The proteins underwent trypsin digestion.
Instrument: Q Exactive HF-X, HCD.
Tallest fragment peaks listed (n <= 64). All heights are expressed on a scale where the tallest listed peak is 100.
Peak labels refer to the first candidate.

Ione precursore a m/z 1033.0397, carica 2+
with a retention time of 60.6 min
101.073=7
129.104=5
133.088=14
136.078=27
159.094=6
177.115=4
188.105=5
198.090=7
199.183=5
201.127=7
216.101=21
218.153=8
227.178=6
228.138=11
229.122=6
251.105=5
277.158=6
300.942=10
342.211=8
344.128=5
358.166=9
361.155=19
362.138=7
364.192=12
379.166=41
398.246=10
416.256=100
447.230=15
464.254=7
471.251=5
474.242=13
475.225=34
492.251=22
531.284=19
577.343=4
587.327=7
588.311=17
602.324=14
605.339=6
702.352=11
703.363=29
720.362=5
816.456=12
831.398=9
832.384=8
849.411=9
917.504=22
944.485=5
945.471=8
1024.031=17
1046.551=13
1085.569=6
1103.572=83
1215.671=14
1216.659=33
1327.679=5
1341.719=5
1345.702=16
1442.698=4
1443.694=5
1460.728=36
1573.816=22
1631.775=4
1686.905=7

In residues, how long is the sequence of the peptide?
The peptide has 19 residues.

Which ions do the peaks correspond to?
218.153,y2 +AK
416.256,y4 +PT
531.284,y5 +D
602.324,y6 +A
816.456,y8 +LT
917.504,y9 +T
1046.551,y10 +E
1103.572,y11 +G
1216.659,y12 +I
1345.702,y13 +E
1460.728,y14 +D
1573.816,y15 +L
1686.905,y16 +L
216.101,b2 +QS
379.166,b3 +Y
492.251,b4 +L
605.339,b5 +L
720.362,b6 +D
849.411,b7 +E
129.104,y1-H2O
201.127,y2-NH3
398.246,y4-H2O
1085.569,y11-H2O
1443.694,y14-NH3
198.090,b2-H2O
361.155,b3-H2O
362.138,b3-NH3
474.242,b4-H2O
475.225,b4-NH3
587.327,b5-H2O
588.311,b5-NH3
702.352,b6-H2O
831.398,b7-H2O
832.384,b7-NH3
944.485,b8-H2O
945.471,b8-NH3
101.073,a1
188.105,a2
464.254,a4
577.343,a5
1024.031,parent-H2O^2
199.183,int LL-CO
227.178,int LL
229.122,int LD
251.105,int SY
277.158,int YL
358.166,int LDE
364.192,int SYL
471.251,int LLDE
136.078,Imm-Y

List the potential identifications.
QSYLLDEIGETLTADPTAK
Chance of being right: 99%
Could also be: none in contention

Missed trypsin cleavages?
No, none.

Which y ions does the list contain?
y2, y4, y5, y6, y8, y9, y10, y11, y12, y13, y14, y15 and y16.